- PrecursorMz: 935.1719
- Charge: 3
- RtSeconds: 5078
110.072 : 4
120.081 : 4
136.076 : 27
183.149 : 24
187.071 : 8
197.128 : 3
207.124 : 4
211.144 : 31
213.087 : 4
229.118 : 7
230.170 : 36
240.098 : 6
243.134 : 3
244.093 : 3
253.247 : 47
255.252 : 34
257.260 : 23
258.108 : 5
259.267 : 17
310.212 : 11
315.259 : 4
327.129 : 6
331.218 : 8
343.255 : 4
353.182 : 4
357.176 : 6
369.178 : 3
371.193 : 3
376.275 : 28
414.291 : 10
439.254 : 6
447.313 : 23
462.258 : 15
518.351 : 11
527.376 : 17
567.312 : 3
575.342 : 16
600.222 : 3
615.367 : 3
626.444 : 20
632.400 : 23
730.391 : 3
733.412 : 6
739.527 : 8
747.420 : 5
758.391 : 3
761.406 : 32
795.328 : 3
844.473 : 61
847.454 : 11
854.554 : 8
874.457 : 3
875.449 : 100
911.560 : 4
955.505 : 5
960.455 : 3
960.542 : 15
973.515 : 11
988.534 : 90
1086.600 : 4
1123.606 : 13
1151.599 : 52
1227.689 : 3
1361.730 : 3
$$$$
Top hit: [+229.1629]-TMLGENLYPLVEQLEPDNAAK[+229.1629]
Confidence: secure
Mass error: +2.1 ppm
Source protein: Polyadenylate-binding protein (KIW84_073253, A0A9D4VN47)
Location: 578-598
Species: Pisum sativum
Neutral mass: 2802.494 Da
Matched peaks: y1 = 376.275 | y2 = 447.313 | y3 = 518.351 | y5 = 747.420 | y6 = 844.473 | y7 = 973.515 | y8 = 1086.600 | b1 = 331.218 | b2 = 462.258 | b3 = 575.342 | b5 = 761.406 | b6 = 875.449 | b7 = 988.534 | b8 = 1151.599 | b10 = 1361.730 | y4-NH3 = 615.367 | y5-NH3 = 730.391 | y7-H2O = 955.505 | a5 = 733.412 | a6 = 847.454 | a7 = 960.542 | a8 = 1123.606 | int(PL-CO) = 183.149 | int(GE) = 187.071 | int(PL) = 211.144 | int(PD) = 213.087 | int(VE) = 229.118 | int(EQ-H2O) = 240.098 | int(LE) = 243.134 | int(EN) = 244.093 | int(EQ) = 258.108 | int(PLV) = 310.212 | int(PDN) = 327.129 | int(EQL-H2O) = 353.182 | int(ENL) = 357.176 | int(EQL) = 371.193 | int(PLVE) = 439.254 | int(PLVEQ) = 567.312 | imm. Y = 136.076 | cleaved tag = 230.170

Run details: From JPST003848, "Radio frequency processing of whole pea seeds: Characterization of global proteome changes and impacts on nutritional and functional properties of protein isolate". The sample under study is from Lathyrus oleraceus subsp. oleraceus. Protein digestion was performed with trypsin. Measured on Q Exactive.